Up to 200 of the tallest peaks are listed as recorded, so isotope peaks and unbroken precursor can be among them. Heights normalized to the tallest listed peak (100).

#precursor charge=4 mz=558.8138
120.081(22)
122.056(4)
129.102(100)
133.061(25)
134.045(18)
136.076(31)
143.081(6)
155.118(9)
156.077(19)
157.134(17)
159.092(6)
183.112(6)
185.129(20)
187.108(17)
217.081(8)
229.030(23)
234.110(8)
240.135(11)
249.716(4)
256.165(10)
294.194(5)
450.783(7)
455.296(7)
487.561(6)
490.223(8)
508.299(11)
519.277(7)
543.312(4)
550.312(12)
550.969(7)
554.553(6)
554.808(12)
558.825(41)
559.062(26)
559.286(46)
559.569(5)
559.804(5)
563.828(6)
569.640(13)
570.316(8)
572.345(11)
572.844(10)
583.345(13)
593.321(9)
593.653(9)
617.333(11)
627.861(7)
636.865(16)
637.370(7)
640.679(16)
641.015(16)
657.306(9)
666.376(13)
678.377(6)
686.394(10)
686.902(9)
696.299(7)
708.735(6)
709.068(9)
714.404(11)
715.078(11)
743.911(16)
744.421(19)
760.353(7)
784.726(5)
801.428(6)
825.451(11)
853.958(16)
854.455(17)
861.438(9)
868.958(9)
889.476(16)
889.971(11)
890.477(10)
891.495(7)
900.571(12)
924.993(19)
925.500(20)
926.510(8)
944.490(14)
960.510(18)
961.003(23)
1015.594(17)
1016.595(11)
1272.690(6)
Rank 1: KALAAAGYDVEKN(deam)NSRIKLGL
How sure: weak, 60%
Runners-up: KALAAAGYDVEKN(deam)NSRIKLGI (weak, 40%)
Ions assigned, assuming the first: 136.076 is Y immonium | 183.112 is b2-NH3 | 256.165 is int. ALA | 450.783 is y8++ | 455.296 is b5 | 508.299 is y9++ | 554.553 is precursor-NH3++++ | 554.808 is precursor-NH3++++ 13C | 563.828 is y10-NH3++ | 569.640 is y15+++ | 572.345 is y10++ | 572.844 is y10++ 13C | 583.345 is b7 | 593.321 is y16+++ | 593.653 is y16+++ 13C | 627.861 is y11-H2O++ | 636.865 is y11++ | 637.370 is y11++ 13C | 640.679 is y18+++ | 641.015 is y18+++ 13C | 678.377 is y19+++ | 686.394 is y12++ | 743.911 is y13++ | 825.451 is y14++ | 853.958 is y15++ | 854.455 is y15++ 13C | 861.438 is b9 | 889.476 is y16++ | 889.971 is y16++ 13C | 890.477 is y16++ 13C2 | 900.571 is y8 | 924.993 is y17++ | 925.500 is y17++ 13C | 960.510 is b10 | 1015.594 is y9 | 1016.595 is y9 13C

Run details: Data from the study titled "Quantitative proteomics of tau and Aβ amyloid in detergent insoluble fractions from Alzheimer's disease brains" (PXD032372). Organism(s): Homo sapiens. Digestion protease: Lys-N. Mass spectrometer Orbitrap Eclipse, fragmentation HCD.